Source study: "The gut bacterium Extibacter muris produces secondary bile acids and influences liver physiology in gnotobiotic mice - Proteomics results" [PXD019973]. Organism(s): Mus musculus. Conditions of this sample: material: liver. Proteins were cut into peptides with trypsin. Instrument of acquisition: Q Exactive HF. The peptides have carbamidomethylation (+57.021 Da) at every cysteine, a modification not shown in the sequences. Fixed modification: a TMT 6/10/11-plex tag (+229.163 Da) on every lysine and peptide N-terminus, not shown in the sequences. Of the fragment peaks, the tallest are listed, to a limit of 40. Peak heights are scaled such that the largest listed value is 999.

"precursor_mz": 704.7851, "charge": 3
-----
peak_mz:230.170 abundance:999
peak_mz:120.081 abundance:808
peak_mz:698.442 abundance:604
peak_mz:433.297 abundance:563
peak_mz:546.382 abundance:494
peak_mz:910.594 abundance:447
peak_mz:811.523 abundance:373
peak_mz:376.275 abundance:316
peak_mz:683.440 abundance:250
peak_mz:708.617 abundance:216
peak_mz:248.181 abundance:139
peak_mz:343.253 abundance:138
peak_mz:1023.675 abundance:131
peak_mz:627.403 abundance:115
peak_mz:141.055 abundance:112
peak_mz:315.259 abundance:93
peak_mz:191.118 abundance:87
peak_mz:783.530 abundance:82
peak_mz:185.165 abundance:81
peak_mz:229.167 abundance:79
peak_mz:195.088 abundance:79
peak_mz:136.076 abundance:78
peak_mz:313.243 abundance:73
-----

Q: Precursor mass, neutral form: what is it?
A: 2111.333 Da, the result of (m/z minus 1.00728) times 3.

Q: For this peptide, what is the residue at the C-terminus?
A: K, lysine.

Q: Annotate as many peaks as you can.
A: 376.28 = y1 +K, 433.30 = y2 +G, 546.38 = y3 +L, 683.44 = y4 +H, 343.25 = b1 +L, 627.40 = b4 +LGN, 698.44 = b5 +A, 811.52 = b6 +I, 910.59 = b7 +V, 1023.68 = b8 +I, 315.26 = a1, 783.53 = a6, 195.09 = internal GH, 230.17 = tag ion

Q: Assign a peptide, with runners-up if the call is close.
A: LLGNAIVIVLGHHLGK [99%]

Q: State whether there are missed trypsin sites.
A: The peptide contains none.

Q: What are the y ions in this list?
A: y1, y2, y3 and y4.